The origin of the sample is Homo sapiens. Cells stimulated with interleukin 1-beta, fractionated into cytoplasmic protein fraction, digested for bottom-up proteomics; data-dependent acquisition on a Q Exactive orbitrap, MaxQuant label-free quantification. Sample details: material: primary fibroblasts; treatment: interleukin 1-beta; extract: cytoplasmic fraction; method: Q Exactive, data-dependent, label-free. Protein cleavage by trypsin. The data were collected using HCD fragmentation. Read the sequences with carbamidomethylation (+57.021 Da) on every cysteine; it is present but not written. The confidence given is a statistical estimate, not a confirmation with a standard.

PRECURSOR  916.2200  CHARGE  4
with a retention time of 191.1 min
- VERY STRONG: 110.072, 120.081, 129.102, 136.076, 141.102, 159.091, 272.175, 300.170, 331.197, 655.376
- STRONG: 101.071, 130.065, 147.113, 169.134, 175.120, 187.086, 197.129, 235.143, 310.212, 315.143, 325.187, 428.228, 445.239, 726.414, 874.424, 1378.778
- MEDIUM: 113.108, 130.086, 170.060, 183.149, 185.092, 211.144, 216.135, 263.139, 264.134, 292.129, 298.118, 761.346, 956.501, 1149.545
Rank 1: IWQYVYSKDQLQTFSEEHPVLLTEAPLNPSK isolated at M+1 0.85
Mods: none | Monoisotopic mass: 3659.8512 Da | Protein: Beta-centractin (ACTR1B, P42025) | Protein positions: 89-119 | Protein's organism: Homo sapiens | Neutral mass: 3660.851 Da (M+1 peak)
Fragment ions:
- 147.11: y1 +K
- 331.20: y3 +PS
- 445.24: y4 +N
- 655.38: y6 +PL
- 726.41: y7 +A
- 956.50: y9 +TE
- 300.17: b2 +IW
- 428.23: b3 +Q
- 129.10: y1-H2O
- 130.09: y1-NH3
- 216.14: y2-H2O
- 272.18: a2
- 169.13: internal-PV-CO
- 183.15: internal-PL-CO
- 185.09: internal-PS
- 197.13: internal-PV
- 211.14: internal-PL
- 235.14: internal-YV-CO
- 263.14: internal-YV
- 264.13: internal-QY-CO
- 292.13: internal-QY
- 310.21: internal-PVL
- 315.14: internal-WQ
- 325.19: internal-PLN
- 101.07: immonium Q
- 110.07: immonium H
- 120.08: immonium F
- 136.08: immonium Y
- 159.09: immonium W